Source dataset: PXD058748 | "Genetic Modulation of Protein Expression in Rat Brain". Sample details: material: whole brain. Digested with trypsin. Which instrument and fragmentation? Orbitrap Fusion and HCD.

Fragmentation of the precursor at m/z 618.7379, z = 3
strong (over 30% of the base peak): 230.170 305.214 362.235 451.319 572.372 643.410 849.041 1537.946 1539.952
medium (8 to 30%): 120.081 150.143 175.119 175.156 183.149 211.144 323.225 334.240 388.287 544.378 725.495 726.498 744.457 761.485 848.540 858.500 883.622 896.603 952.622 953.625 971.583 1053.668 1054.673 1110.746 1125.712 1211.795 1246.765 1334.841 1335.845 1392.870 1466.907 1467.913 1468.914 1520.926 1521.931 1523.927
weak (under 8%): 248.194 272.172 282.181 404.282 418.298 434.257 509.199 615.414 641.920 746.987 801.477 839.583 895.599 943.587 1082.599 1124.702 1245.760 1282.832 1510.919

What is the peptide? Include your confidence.
[TMTpro]-GPLATGGIK[TMTpro]K[TMTpro] [confident]

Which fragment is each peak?
282.181  internal PLA
305.214  tag ion
334.240  a1
362.235  b1
451.319  y1
544.378  a3
572.372  b3
615.414  a4
641.920  y7^2+
643.410  b4
744.457  b5
746.987  y9^2+
801.477  b6
858.500  b7
883.622  y2
943.587  a8
971.583  b8
1110.746  y5
1211.795  y6
1282.832  y7